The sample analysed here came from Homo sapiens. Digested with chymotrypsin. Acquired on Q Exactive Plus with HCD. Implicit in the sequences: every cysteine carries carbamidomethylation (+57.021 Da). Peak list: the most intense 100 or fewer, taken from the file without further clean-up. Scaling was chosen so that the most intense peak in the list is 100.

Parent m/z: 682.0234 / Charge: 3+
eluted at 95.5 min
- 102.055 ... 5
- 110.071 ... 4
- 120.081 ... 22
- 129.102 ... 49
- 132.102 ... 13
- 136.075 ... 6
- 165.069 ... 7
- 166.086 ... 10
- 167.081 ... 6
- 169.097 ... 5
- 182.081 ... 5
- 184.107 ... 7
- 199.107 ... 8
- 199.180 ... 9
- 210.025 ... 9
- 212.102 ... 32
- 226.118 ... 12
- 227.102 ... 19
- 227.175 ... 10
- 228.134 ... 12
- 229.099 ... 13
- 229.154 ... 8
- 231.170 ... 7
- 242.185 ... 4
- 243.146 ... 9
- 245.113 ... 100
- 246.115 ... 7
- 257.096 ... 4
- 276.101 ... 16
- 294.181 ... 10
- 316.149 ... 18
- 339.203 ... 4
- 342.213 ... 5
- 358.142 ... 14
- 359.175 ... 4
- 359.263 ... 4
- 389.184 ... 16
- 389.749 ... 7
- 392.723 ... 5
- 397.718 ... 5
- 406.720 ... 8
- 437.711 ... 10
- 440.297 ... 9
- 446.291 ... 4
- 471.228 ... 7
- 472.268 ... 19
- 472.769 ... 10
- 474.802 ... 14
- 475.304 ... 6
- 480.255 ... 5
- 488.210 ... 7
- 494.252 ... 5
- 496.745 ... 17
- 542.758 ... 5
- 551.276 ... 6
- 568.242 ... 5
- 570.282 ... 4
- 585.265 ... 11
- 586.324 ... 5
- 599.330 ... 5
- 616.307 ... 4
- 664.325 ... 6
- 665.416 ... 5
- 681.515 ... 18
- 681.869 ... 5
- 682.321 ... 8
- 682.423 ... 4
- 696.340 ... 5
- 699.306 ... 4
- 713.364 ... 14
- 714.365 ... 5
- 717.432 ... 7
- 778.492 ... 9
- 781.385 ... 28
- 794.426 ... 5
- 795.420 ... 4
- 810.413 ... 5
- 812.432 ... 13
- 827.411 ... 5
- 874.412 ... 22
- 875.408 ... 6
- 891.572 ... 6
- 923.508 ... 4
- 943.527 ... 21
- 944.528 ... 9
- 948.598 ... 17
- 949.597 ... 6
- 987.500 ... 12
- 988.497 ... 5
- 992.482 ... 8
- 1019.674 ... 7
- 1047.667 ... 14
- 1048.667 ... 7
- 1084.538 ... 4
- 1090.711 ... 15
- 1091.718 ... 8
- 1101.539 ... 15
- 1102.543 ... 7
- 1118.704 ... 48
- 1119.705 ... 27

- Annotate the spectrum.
  y(1) +L (132.102) | y(2) +V (231.170) | y(3) +K (359.263) | y(6) +MLN (717.432) | y(8) +PE (943.527) | y(8)++ (472.268) | b(2) +M(ox)Q (276.101) | b(3) +L (389.184) | b(7) (874.412) | b(7)++ (437.711) | b(8) +I (987.500) | b(8)++ (494.252) | b(9) +N (1101.539) | b(9)++ (551.276) | b(11)++ +PE (664.325) | b(2)-CH4SO (212.102) | b(7)-CH4SO (810.413) | b(9)-NH3++ (542.758) | imm E (102.055) | y(8)++ iso1 (472.769) | b(7) iso1 (875.408) | y(8) iso1 (944.528) | b(8) iso1 (988.497) | b(9) iso1 (1102.543)

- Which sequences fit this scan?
  M(ox)QLKPMEINPEMLNKVL
ID confidence: secure, 99%

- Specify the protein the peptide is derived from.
  Ubiquitin carboxyl-terminal hydrolase isozyme L1 (UCHL1, P09936), residues 1 to 17.

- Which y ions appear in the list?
  y1, y2, y3, y6 and y8.